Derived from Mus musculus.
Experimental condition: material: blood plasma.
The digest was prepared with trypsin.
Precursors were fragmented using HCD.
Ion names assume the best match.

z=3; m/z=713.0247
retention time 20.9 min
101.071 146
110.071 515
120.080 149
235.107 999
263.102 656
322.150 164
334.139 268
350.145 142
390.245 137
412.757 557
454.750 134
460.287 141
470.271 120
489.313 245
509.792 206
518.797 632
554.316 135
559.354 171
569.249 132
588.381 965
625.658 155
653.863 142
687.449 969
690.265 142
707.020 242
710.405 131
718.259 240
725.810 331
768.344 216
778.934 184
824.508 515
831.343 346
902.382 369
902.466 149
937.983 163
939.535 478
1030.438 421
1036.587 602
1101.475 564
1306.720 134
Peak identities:
ion	m/z
y(3) +SRK	390.245
y(4) +V	489.313
y(5) +V	588.381
y(6) +V	687.449
y(7) +H	824.508
y(7)^2+	412.757
y(8) +N(deam)	939.535
y(8)^2+	470.271
y(9) +P	1036.587
y(9)^2+	518.797
y(10)^2+ +A	554.316
y(12) +AQ	1306.720
y(12)^2+	653.863
y(13)^2+ +L	710.405
y(14)^2+ +H	778.934
y(16)^2+ +SC(cam)	902.466
y(17)^2+ +A	937.983
y(17)^3+	625.658
b(2) +DF	263.102
b(3) +A	334.139
b(6) +SC(cam)H	718.259
b(7) +L	831.343
b(8) +A	902.382
b(9) +Q	1030.438
b(10) +A	1101.475
b(13)^2+ +PN(deam)H	725.810
y(9)-H2O^2+	509.792
a(2)	235.107
a(6)	690.265
prec-H2O^3+	707.020
PN(deam)H internal	350.145
imm Q	101.071
imm H	110.071
imm F	120.080
Sequences that fit: {"DFASC(cam)HLAQAPN(deam)HVVVSRK": "99%"}
PTMs: carbamidomethylation on C5 and deamidation on N12
Share of listed intensity explained: 93%
Cleavages seen: 14 of 18
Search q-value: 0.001